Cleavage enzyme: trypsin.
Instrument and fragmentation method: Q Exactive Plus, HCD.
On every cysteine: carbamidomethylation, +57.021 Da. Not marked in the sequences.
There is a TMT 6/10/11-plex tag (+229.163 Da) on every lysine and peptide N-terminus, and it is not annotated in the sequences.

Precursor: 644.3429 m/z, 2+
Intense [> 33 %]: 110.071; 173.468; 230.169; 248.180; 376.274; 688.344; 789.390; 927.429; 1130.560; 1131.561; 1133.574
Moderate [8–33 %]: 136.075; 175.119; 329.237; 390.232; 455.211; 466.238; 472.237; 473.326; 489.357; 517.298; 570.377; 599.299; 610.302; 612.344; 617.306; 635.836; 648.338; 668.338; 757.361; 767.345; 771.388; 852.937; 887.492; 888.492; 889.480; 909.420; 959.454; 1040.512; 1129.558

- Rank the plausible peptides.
  VGMMHTGIGR
Chance of being right: 98%

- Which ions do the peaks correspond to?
  H immonium 110.07, y1 175.12, cleaved tag 230.17, b1 329.24, b7^2 472.24, b3 517.30, parent-NH3^2 635.84, b4 648.34, y7 771.39, y9 959.45

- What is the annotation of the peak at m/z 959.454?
  The signal at m/z 959.454 corresponds to y9, namely the last 9 residues (GMMHTGIGR), charge 1+.

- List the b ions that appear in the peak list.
  b1, b3, b4 and b7.

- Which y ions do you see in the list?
  y1, y7 and y9.

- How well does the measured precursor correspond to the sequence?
  The m/z should be 644.3468 in theory, so the error is -6.0 ppm.